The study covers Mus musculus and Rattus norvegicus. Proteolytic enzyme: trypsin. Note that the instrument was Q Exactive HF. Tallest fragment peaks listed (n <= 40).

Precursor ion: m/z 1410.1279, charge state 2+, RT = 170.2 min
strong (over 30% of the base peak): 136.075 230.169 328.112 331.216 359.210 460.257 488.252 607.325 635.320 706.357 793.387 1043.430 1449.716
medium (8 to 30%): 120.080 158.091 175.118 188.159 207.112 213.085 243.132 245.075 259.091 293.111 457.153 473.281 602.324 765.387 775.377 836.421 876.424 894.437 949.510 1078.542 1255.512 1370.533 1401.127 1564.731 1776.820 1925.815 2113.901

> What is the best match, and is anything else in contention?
{"[TMT6plex]-EEFASTC[Methylthio]PDDEEIELAYEQVAR": 0.99}

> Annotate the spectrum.
  120.080 imm(F)
  136.075 imm(Y)
  158.091 y1-NH3
  175.118 y1
  213.085 internal PD
  230.169 cleaved tag
  243.132 internal EI
  245.075 internal DE
  259.091 internal EE
  293.111 internal YE
  328.112 internal PDD
  331.216 a1
  359.210 b1
  457.153 internal PDDE
  460.257 a2
  473.281 y4
  488.252 b2
  602.324 y5
  607.325 a3
  635.320 b3
  706.357 b4
  765.387 y6
  775.377 b5-H2O
  793.387 b5
  836.421 y7
  876.424 b6-H2O
  894.437 b6
  949.510 y8
  1043.430 b7
  1078.542 y9
  1255.512 b9
  1370.533 b10
  1401.127 prec-H2O^2
  1449.716 y12
  1564.731 y13
  1776.820 y15
  1925.815 y16
  2113.901 y18